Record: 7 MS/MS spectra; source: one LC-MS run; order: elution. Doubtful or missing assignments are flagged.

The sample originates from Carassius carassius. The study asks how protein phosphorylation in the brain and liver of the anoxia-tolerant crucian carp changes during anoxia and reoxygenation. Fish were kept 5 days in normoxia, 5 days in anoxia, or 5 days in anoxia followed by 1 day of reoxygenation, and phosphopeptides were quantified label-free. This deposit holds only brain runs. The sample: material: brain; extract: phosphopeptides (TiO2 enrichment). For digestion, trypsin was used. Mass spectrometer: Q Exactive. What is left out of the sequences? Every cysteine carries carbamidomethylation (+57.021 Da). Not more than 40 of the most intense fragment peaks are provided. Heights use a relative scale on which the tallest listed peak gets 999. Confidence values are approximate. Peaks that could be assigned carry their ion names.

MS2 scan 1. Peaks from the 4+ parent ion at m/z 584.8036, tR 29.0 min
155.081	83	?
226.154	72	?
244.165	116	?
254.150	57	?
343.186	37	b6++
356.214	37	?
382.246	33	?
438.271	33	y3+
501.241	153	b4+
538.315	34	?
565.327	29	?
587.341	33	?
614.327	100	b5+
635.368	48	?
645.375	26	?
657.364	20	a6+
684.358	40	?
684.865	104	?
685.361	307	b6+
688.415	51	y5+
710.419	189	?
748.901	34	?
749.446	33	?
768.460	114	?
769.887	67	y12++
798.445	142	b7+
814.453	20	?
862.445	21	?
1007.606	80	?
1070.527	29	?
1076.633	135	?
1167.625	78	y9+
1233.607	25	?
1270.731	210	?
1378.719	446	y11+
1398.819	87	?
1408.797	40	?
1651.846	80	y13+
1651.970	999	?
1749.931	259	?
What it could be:
* DRTQIALCPNNHEVHIYKK (0.90)
Formula: C101H162N32O30S; Calculated monoisotopic mass: 2335.1855 Da; Measured neutral mass: 2335.185 Da; Order not fixed by the main ion series: D1-Q4, P9-N10, N11-V14, H15-I16, Y17-K19

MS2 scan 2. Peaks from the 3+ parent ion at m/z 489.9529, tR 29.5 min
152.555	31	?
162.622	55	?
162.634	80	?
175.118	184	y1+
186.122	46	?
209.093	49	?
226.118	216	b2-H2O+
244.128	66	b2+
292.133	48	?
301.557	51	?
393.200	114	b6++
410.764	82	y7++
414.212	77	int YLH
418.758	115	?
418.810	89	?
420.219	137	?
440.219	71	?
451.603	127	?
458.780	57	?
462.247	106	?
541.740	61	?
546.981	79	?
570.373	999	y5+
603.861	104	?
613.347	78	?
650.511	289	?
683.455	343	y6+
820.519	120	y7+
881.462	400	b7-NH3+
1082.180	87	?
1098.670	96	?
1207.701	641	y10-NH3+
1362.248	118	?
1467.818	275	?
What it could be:
* DKQYLHIGLKPR (0.90)
Formula: C67H110N20O17; Calculated monoisotopic mass: 1466.8358 Da; Measured neutral mass: 1466.837 Da; Order not fixed by the main ion series: D1-K2, Q3-L5, G8-P11

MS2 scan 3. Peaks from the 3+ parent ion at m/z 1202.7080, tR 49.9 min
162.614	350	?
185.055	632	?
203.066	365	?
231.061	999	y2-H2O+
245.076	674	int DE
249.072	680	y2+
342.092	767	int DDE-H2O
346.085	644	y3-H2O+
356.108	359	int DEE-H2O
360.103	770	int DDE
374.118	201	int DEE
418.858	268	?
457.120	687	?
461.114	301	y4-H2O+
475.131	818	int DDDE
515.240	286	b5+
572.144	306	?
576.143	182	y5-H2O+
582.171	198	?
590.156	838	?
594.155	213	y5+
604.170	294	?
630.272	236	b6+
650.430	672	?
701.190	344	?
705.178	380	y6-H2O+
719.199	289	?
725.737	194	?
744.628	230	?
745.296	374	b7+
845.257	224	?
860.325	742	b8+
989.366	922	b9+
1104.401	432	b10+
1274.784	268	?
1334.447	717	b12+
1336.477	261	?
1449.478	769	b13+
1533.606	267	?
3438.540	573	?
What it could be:
* KAEADDDDEDDDDEEDDVEEDEDDDEDDDDD (0.90)
Formula: C133H184N32O86; Calculated monoisotopic mass: 3605.1008 Da; Protein match: High mobility group protein B2 (LOC113095041, A0A6P6P5M3); Measured neutral mass: 3605.102 Da; Order not fixed by the main ion series: K1-D5, E14-E26

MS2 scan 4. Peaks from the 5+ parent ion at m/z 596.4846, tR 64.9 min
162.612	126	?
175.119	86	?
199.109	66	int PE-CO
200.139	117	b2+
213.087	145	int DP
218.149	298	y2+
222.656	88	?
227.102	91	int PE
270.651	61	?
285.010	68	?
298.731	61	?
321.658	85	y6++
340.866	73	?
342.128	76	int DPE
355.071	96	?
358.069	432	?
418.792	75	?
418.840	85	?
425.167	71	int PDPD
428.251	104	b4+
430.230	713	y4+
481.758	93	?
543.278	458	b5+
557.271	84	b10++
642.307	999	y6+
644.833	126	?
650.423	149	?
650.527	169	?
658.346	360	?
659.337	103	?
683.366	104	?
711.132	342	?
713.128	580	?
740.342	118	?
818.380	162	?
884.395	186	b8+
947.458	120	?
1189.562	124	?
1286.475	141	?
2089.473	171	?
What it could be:
* AKIDDPEDTKPEDWDKPENIPDPDAK (0.90)
Formula: C129H196N32O49; Calculated monoisotopic mass: 2977.3829 Da; Protein match: Calreticulin (LOC113039299, A0A6P6J056); Measured neutral mass: 2977.387 Da; Order not fixed by the main ion series: A1-K2, I3-D4, P6-D8, T9-K10, P11-I20, P21-D22, P23-D24, A25-K26

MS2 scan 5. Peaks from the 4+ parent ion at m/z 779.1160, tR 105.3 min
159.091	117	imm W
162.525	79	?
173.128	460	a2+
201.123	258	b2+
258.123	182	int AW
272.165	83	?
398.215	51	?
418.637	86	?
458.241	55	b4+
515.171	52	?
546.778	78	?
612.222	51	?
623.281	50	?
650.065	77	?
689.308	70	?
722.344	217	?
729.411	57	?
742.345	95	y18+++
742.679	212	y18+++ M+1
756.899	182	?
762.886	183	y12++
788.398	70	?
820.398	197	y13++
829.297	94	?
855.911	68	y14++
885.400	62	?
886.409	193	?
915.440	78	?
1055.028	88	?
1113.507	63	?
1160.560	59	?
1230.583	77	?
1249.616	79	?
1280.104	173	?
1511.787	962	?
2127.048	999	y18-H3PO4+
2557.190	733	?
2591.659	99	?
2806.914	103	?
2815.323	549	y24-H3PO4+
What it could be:
* TVAWVSNMPHLS(ph)ADIESSRIDREEYK (0.85)
Formula: C131H206N37O47PS; Calculated monoisotopic mass: 3112.4325 Da; Measured neutral mass: 3112.435 Da; Order not fixed by the main ion series: T1-V2, A3-W4, V5-M8, P9-S12, I15-K26

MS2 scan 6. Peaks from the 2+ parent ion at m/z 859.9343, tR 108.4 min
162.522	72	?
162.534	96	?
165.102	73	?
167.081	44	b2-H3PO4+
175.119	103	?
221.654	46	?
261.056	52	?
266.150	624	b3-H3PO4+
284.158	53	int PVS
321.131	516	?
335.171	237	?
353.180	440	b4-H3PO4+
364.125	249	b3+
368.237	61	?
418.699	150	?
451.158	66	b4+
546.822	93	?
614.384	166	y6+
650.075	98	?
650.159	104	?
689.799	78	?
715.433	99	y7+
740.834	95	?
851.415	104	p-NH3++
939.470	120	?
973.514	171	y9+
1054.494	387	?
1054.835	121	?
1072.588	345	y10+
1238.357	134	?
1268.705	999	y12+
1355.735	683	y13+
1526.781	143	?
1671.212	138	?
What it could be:
* S(ph)PVSPVVEETPIGSIK (0.90)
Formula: C73H124N17O28P; Calculated monoisotopic mass: 1717.8539 Da; Protein match: Ankyrin-2b isoform X1 (ank2b, A0A6P6PQP8); Measured neutral mass: 1717.854 Da; Order not fixed by the main ion series: S1-V3, P5-V6, P11-K16

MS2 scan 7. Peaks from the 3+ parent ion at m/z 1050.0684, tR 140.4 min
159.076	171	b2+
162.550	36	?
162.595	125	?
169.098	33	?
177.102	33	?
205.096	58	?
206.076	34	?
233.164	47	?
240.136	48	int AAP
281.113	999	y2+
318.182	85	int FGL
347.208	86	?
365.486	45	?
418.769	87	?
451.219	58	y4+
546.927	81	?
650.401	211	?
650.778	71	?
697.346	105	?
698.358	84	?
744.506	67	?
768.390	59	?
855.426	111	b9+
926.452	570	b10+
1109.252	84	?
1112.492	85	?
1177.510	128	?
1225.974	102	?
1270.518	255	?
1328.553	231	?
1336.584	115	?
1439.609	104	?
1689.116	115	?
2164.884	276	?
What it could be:
* SAAPAAKEEAPKEES(ph)EES(ph)DDDM(ox)GFGLFD (0.60)
Measured neutral mass: 3147.183 Da